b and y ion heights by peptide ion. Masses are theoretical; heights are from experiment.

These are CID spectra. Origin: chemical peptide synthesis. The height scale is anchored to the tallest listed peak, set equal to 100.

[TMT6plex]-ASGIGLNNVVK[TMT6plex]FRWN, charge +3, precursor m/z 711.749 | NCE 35
301.207 → 11 [b1]
319.140 → 3 [y2]
388.239 → 4 [b2]
445.261 → 11 [b3]
475.241 → 4 [y3]
490.287 → 4 [y5 2+]
539.822 → 4 [y6 2+]
558.345 → 28 [b4]
589.356 → 6 [y7 2+]
615.366 → 34 [b5]
622.310 → 11 [y4]
646.377 → 14 [y8 2+]
703.399 → 34 [y9 2+]
728.450 → 25 [b6]
756.469 → 45 [b11 2+]
759.941 → 4 [y10 2+]
788.451 → 11 [y11 2+]
830.003 → 17 [b12 2+]
842.493 → 20 [b7]
844.994 → 6 [y12 2+]
873.504 → 13 [y13 2+]
917.020 → 32 [y14 2+]
956.536 → 20 [b8]
979.568 → 100 [y5]
1055.605 → 11 [b9]
1078.636 → 18 [y6]
1154.673 → 6 [b10]
1177.704 → 3 [y7]
1291.747 → 3 [y8]

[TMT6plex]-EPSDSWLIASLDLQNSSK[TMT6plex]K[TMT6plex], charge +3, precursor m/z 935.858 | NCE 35
359.213 → 35 [b1]
367.270 → 2 [y2 2+]
376.276 → 12 [y1]
410.786 → 3 [y3 2+]
454.302 → 6 [y4 2+]
456.266 → 2 [b2]
511.324 → 10 [y5 2+]
543.298 → 4 [b3]
575.353 → 9 [y6 2+]
631.895 → 100 [y7 2+]
658.325 → 78 [b4]
689.409 → 15 [y8 2+]
733.534 → 10 [y2]
745.357 → 28 [b5]
745.951 → 8 [y9 2+]
789.467 → 23 [y10 2+]
820.566 → 17 [y3]
824.985 → 24 [y11 2+]
881.527 → 27 [y12 2+]
907.598 → 31 [y4]
938.069 → 4 [y13 2+]
1021.641 → 40 [y5]
1031.109 → 12 [y14 2+]
1044.520 → 50 [b7]
1074.625 → 62 [y15 2+]
1132.139 → 8 [y16 2+]
1149.699 → 22 [y6]
1157.604 → 34 [b8]
1175.655 → 3 [y17 2+]
1215.650 → 35 [b18 2+]
1224.181 → 92 [y18 2+]
1228.641 → 19 [b9]
1262.783 → 23 [y7]
1315.673 → 25 [b10]
1377.810 → 23 [y8]
1428.757 → 2 [b11]
1490.894 → 6 [y9]
1543.784 → 28 [b12]
1577.926 → 15 [y10]
1648.963 → 17 [y11]
1656.868 → 5 [b13]
1762.047 → 5 [y12]
1784.927 → 2 [b14]
1875.132 → 1 [y13]

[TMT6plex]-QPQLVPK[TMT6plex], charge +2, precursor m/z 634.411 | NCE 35
358.229 → 65 [b1]
376.276 → 6 [y1]
455.282 → 5 [b2]
455.800 → 1 [y6 2+]
473.328 → 100 [y2]
572.397 → 12 [y3]
583.340 → 6 [b3]
685.481 → 7 [y4]
696.424 → 20 [b4]
795.493 → 45 [b5]
813.540 → 2 [y5]
892.545 → 1 [b6]
910.592 → 89 [y6]

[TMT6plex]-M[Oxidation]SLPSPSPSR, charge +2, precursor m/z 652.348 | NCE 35
359.204 → 6 [y3]
377.206 → 9 [b1]
446.236 → 2 [y4]
464.238 → 11 [b2]
543.289 → 13 [y5]
577.322 → 42 [b3]
630.321 → 6 [y6]
674.374 → 1 [b4]
727.373 → 100 [y7]
761.406 → 14 [b5]
840.457 → 25 [y8]
927.489 → 39 [y9]
945.491 → 22 [b7]
1129.576 → 7 [b9]

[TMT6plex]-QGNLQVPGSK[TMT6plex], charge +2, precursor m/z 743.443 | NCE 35
358.229 → 5 [b1]
376.276 → 5 [y1]
415.250 → 1 [b2]
463.308 → 4 [y2]
520.329 → 3 [y3]
529.293 → 10 [b3]
617.382 → 100 [y4]
642.377 → 11 [b4]
716.450 → 16 [y5]
770.436 → 41 [b5]
844.509 → 7 [y6]
869.504 → 53 [b6]
957.593 → 4 [y7]
1023.578 → 1 [b8]
1071.636 → 2 [y8]
1110.610 → 3 [b9]
1128.657 → 9 [y9]

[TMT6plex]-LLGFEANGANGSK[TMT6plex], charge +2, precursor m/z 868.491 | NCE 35
343.254 → 48 [b1]
376.276 → 30 [y1]
456.338 → 42 [b2]
463.308 → 5 [y2]
513.360 → 28 [b3]
520.329 → 29 [y3]
538.780 → 3 [y9 2+]
634.372 → 34 [y4]
660.428 → 38 [b4]
697.367 → 2 [y12 2+]
705.409 → 17 [y5]
762.431 → 53 [y6]
789.471 → 100 [b5]
876.474 → 24 [y7]
947.511 → 61 [y8]
974.551 → 39 [b7]
1031.572 → 18 [b8]
1076.553 → 40 [y9]
1102.609 → 26 [b9]
1216.652 → 20 [b10]
1223.622 → 31 [y10]
1273.674 → 1 [b11]
1280.643 → 69 [y11]
1360.706 → 19 [b12]
1393.727 → 48 [y12]

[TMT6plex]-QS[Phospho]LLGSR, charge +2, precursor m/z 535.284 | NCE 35
175.119 → 13 [y1]
262.151 → 11 [y2]
319.172 → 52 [y3]
356.673 → 2 [y6 2+]
358.229 → 20 [b1]
432.257 → 40 [y4]
525.227 → 12 [b2]
545.341 → 100 [y5]
638.311 → 5 [b3]
712.339 → 9 [y6]
751.395 → 51 [b4]
808.417 → 15 [b5]
895.449 → 7 [b6]

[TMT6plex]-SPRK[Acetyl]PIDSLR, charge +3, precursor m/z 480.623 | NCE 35
175.119 → 15 [y1]
285.682 → 8 [b3 2+]
288.203 → 3 [y2]
317.202 → 3 [b1]
350.703 → 5 [y6 2+]
370.734 → 6 [b4 2+]
375.235 → 74 [y3]
414.255 → 2 [b2]
419.261 → 5 [b5 2+]
435.756 → 6 [y7 2+]
475.803 → 7 [b6 2+]
490.262 → 6 [y4]
513.806 → 2 [y8 2+]
533.316 → 100 [b7 2+]
562.333 → 6 [y9 2+]
570.356 → 10 [b3]
576.832 → 21 [b8 2+]
603.346 → 5 [y5]
633.374 → 30 [b9 2+]
700.399 → 17 [y6]
740.462 → 7 [b4]
870.504 → 2 [y7]

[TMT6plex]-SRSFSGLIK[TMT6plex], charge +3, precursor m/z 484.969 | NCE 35
188.642 → 2 [y1 2+]
237.155 → 13 [b2 2+]
245.184 → 4 [y2 2+]
280.671 → 8 [b3 2+]
301.726 → 1 [y3 2+]
317.202 → 2 [b1]
354.206 → 3 [b4 2+]
376.276 → 100 [y1]
397.722 → 11 [b5 2+]
426.232 → 22 [b6 2+]
447.287 → 1 [y6 2+]
473.303 → 8 [b2]
489.360 → 46 [y2]
490.803 → 11 [y7 2+]
539.316 → 16 [b8 2+]
568.853 → 3 [y8 2+]
602.444 → 12 [y3]
659.465 → 20 [y4]
746.497 → 7 [y5]
851.457 → 4 [b6]
893.566 → 5 [y6]
964.541 → 8 [b7]
980.598 → 3 [y7]
1077.625 → 7 [b8]

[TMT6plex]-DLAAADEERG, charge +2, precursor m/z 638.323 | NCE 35
232.140 → 11 [y2]
345.197 → 25 [b1]
361.183 → 47 [y3]
374.167 → 1 [y7 2+]
458.281 → 15 [b2]
490.226 → 67 [y4]
529.318 → 21 [b3]
600.355 → 46 [b4]
605.253 → 17 [y5]
671.393 → 19 [b5]
676.290 → 7 [y6]
747.327 → 11 [y7]
786.419 → 100 [b6]
818.364 → 18 [y8]
915.462 → 46 [b7]
931.448 → 22 [y9]
1044.505 → 13 [b8]

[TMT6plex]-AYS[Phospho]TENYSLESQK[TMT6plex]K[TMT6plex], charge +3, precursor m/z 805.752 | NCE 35
301.207 → 10 [b1]
367.270 → 3 [y2 2+]
376.276 → 24 [y1]
464.271 → 17 [b2]
474.816 → 50 [y4 2+]
539.337 → 11 [y5 2+]
595.879 → 12 [y6 2+]
631.269 → 2 [b3]
639.395 → 14 [y7 2+]
720.927 → 27 [y8 2+]
732.317 → 2 [b4]
733.534 → 11 [y2]
842.470 → 16 [y10 2+]
861.592 → 11 [y3]
892.993 → 100 [y11 2+]
948.624 → 11 [y4]
975.402 → 17 [b6]
976.493 → 17 [y12 2+]
1020.490 → 9 [b13 2+]
1058.024 → 2 [y13 2+]
1077.667 → 6 [y5]
1138.466 → 6 [b7]
1190.751 → 2 [y6]
1225.498 → 1 [b8]
1277.783 → 2 [y7]
1467.624 → 3 [b10]